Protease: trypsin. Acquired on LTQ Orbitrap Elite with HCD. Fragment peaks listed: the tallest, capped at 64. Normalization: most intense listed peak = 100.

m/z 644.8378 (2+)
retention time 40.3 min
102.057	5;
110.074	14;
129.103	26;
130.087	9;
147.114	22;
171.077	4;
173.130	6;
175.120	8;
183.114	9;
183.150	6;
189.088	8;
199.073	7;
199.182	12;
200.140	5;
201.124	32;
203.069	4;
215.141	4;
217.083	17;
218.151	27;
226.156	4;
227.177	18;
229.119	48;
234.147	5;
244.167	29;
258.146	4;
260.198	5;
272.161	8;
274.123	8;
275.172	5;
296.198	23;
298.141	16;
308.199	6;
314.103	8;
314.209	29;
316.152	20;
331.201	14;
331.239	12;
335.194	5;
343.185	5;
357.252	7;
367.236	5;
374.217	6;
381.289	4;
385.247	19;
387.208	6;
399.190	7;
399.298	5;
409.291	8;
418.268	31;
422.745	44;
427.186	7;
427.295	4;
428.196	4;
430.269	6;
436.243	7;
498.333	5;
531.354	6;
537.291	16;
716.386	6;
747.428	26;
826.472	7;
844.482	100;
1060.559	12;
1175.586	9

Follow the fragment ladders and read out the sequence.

The precursor has m/z 644.8378 and charge 2+, which gives a neutral mass of 1287.661 Da.

Reading the y ions from the C-terminus, with water plus a proton (19.018) as the start:
y1 147.114: +128.096 = K
y2 234.147: +87.033 = S
y3 335.194: +101.047 = T
y4 436.243: +101.049 = T
y5 537.291: +101.048 = T
y7 747.428: +210.137 = a gap consistent with L/I + P
y8 844.482: +97.054 = P
y10 1060.559: +216.077 = a gap consistent with D + T, or E + S
y11 1175.586: +115.027 = D
How far from the last y ion to MH+? 113.08 = L/I

b series, read from the N-terminus, beginning at a proton (1.007):
b2 229.119: +228.112 = a gap consistent with D + L/I, or E + V, or M + P
b3 316.152: +87.033 = S

Between the cleavages of b 316.152 and y 844.482, by the precursor mass: 129.04 = E

Reading, N- to C-terminus: LDSEP[gap 210.137]TTTSK (unresolved stretches are given as masses). Each L may be isoleucine.

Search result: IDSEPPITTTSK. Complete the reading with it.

Gap 210.137 -> PI (210.137)
Peptide mass: 1287.656 Da (calculated).

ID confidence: 0.99
Fragment assignments: {"y1": 147.114, "y2": 234.147, "y3": 335.194, "y4": 436.243, "y5": 537.291, "y7": 747.428, "y7(2+)": 374.217, "y8": 844.482, "y8(2+)": 422.745, "y10": 1060.559, "y11": 1175.586, "b2": 229.119, "b3": 316.152, "y1-18": 129.103, "y1-17": 130.087, "y8-18": 826.472, "b3-18": 298.141, "b4-18": 427.186, "a2": 201.124, "internal TS-18": 171.077, "internal TS": 189.088, "internal SE-18": 199.073, "internal DS": 203.069, "internal IT": 215.141, "internal SE": 217.083, "internal PPI": 308.199}